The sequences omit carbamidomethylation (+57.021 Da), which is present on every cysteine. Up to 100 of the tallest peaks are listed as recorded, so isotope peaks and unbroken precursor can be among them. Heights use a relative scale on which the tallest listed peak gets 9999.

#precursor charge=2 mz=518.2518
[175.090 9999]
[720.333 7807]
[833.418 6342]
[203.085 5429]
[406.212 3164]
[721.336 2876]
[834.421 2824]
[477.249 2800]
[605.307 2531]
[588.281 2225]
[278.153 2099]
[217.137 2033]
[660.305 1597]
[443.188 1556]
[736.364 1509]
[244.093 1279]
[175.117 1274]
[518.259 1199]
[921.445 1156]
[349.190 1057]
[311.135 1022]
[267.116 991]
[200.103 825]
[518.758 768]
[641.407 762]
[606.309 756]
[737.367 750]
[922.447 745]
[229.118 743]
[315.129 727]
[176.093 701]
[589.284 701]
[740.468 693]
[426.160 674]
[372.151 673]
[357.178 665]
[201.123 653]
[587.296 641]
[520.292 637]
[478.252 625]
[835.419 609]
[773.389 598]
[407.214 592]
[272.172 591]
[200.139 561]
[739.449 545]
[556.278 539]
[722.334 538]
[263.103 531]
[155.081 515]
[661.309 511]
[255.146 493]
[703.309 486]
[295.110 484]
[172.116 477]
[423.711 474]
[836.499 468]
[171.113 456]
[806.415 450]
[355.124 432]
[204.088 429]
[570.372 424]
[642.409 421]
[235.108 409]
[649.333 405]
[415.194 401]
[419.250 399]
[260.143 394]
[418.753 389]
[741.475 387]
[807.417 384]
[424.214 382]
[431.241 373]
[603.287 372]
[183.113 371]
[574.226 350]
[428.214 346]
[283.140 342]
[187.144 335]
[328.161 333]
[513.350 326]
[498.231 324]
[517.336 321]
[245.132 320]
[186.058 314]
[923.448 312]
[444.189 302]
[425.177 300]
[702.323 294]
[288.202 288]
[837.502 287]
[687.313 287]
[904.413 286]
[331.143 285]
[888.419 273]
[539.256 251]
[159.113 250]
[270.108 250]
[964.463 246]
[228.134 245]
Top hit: AMIDQAGAMK
Match confidence: confident
Mods: none | Chemical formula: C42H74N12O14S2 | Precursor error: +0.2 ppm | Explained intensity: 65% | Backbone bonds with an ion: 8 of 9 | Species: Ruegeria pomeroyi | Order not fixed by the main ion series: M9-K10
Ions assigned: a2 at 175.090; a2 isotope at 176.093; internal QA at 200.103; internal ID-CO at 201.123; b2 at 203.085; b2 isotope at 204.088; internal MI-CO at 217.137; internal ID at 229.118; internal DQ at 244.093; internal MI at 245.132; y2-H2O at 260.143; y2 at 278.153; internal DQA at 315.129; internal QAGA at 328.161; internal AGAM at 331.143; y3 at 349.190; internal IDQ at 357.178; internal DQAG at 372.151; y4 at 406.212; y4 isotope at 407.214; internal IDQA at 428.214; y5 at 477.249; y5 isotope at 478.252; y6-NH3 at 588.281; y6-NH3 isotope at 589.284; y6 at 605.307; y6 isotope at 606.309; b7 at 687.313; y7-H2O at 702.323; y7-NH3 at 703.309; y7 at 720.333; y7 isotope at 721.336; y7 2nd isotope at 722.334; y8 at 833.418; y8 isotope at 834.421; y8 2nd isotope at 835.419; y9 at 964.463

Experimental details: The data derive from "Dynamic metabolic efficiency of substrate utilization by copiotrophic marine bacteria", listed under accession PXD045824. Species listed for the study: Alteromonas macleodii and Ruegeria pomeroyi DSS-3. Sample conditions: strain: DSS-3; material: cells; medium: glucose + acetate. Digestion protease: trypsin. Spectra were acquired on Orbitrap Fusion.